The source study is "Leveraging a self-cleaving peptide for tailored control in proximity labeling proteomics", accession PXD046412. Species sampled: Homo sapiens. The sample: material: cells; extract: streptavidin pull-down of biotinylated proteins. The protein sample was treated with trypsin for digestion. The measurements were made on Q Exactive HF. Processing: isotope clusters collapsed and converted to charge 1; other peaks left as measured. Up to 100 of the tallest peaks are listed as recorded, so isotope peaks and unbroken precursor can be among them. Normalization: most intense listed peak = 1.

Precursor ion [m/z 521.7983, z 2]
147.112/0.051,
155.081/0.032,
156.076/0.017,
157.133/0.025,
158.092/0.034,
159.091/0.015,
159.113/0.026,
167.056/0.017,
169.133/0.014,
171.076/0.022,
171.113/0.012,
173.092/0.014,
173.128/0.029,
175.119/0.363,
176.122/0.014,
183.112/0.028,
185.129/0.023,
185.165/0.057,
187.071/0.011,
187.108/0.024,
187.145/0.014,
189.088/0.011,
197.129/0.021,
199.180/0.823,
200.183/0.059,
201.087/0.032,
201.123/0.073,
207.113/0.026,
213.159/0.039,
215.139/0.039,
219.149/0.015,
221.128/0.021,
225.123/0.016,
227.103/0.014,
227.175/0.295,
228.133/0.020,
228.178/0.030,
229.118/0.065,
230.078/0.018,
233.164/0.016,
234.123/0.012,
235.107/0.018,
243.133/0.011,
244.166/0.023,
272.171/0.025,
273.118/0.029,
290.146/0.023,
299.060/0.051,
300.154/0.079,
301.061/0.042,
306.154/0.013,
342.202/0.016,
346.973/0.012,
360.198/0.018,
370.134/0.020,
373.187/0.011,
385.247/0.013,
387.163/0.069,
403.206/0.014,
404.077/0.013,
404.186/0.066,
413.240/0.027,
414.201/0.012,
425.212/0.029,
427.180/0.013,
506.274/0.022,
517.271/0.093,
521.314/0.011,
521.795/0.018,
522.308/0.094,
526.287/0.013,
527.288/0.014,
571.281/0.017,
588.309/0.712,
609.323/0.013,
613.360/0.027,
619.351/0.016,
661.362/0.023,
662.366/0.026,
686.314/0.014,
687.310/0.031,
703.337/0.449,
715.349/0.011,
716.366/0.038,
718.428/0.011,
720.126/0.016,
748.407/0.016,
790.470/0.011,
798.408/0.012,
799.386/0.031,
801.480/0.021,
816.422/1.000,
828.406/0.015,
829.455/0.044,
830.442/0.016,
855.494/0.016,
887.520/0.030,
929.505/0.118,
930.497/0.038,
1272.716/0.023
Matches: {"IILDAINDR": 0.99}
Mods: none
Formula: C45H79N13O15
Matched intensity: 75%
Cleavages seen: 8 of 8
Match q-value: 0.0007
Protein match: YLP motif-containing protein 1 (YLPM1, P49750)
Taxon: Homo sapiens
Neutral mass: 1041.582 Da
Ions assigned: AI-CO internal = 157.133, y(1)-NH3 = 158.092, y(1) = 175.119, y(1) M+1 = 176.122, AI internal = 185.129, DA internal = 187.071, a(2) = 199.180, a(2) M+1 = 200.183, LD-CO internal = 201.123, b(2) = 227.175, IN internal = 228.133, b(2) M+1 = 228.178, LD internal = 229.118, ND internal = 230.078, y(2)-NH3 = 273.118, y(2) = 290.146, LDA internal = 300.154, ILD internal = 342.202, y(3)-NH3 = 387.163, y(3) = 404.186, ILDA internal = 413.240, y(4) = 517.271, p 2+ = 521.795, y(5)-NH3 = 571.281, y(5) = 588.309, y(6)-NH3 = 686.314, y(6) = 703.337, y(7)-H2O = 798.408, y(7)-NH3 = 799.386, y(7) = 816.422, y(8) = 929.505